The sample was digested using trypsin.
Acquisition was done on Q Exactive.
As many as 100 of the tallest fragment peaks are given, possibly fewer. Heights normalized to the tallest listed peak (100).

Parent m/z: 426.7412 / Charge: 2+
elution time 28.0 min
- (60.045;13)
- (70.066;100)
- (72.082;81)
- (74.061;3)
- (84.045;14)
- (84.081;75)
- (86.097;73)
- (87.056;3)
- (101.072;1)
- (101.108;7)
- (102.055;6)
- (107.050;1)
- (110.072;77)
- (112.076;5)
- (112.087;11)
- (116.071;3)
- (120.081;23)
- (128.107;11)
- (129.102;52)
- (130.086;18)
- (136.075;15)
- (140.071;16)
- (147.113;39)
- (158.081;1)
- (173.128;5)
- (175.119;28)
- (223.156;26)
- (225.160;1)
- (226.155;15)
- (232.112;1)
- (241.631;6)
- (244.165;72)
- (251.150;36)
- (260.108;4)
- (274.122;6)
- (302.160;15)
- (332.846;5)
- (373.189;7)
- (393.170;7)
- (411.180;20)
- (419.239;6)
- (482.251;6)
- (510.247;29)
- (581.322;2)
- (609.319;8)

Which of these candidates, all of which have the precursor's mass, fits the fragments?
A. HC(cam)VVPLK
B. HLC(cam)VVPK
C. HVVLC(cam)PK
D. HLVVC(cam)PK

Select B (HLC(cam)VVPK).

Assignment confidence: 99%
Matched peaks: 70.066 is imm. P, 72.082 is imm. V, 110.072 is imm. H, 84.081 is imm. K-NH3, 86.097 is imm. L/I, 244.165 is y2, 129.102 is y1-H2O, 147.113 is y1, 251.150 is b2, 510.247 is b4, 223.156 is a2, 411.180 is b3, 130.086 is y1-NH3, 226.155 is y2-H2O, 609.319 is b5, 393.170 is b3-H2O, 373.189 is internal LC(cam)V, 101.108 is imm. K, 274.122 is internal LC(cam), 482.251 is a4, 260.108 is internal C(cam)V, 581.322 is a5, 232.112 is internal C(cam)V-CO